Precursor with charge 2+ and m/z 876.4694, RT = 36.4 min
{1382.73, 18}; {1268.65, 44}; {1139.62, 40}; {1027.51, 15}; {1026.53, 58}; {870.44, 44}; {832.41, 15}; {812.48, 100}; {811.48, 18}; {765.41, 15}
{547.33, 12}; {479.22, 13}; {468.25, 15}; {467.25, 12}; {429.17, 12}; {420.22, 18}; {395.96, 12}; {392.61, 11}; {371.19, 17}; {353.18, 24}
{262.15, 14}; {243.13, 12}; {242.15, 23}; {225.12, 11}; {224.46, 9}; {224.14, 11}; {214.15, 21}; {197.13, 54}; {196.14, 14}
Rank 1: QLELELGVHRTEAEK (probable)
Mods: none | Molecular formula: C75H126N22O26 | Explained intensity: 49% | Backbone bonds with an ion: 6 of 14 | Source protein: Uncharacterized protein (LMXM_36_5340, E9ATW8) | Location: 324-338 | Organism: Leishmania mexicana | Neutral mass: 1750.924 Da
Assigned peaks:
1026.53 y(9)
1268.65 y(11)
870.44 y(7)
1139.62 y(10)
353.18 b(3)-H2O
242.15 b(2)
214.15 a(2)
371.19 b(3)
765.41 b(7)-H2O
243.13 int(LE)
467.25 b(4)-NH3
225.12 b(2)-NH3
224.14 b(2)-H2O

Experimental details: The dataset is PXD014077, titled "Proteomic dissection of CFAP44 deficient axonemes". Taxon: Leishmania mexicana MHOM/GT/2001/U1103. Experimental condition: strain: MHOM/GT/2001/U1103 Cas9 T7; material: flagellar skeletons (axonemes) of promastigotes; genotype: parental (Cas9 T7); extract: detergent- and salt-insoluble flagellar skeleton fraction. Enzymatic digestion was performed using trypsin. MS/MS on Q Exactive, fragmentation by HCD.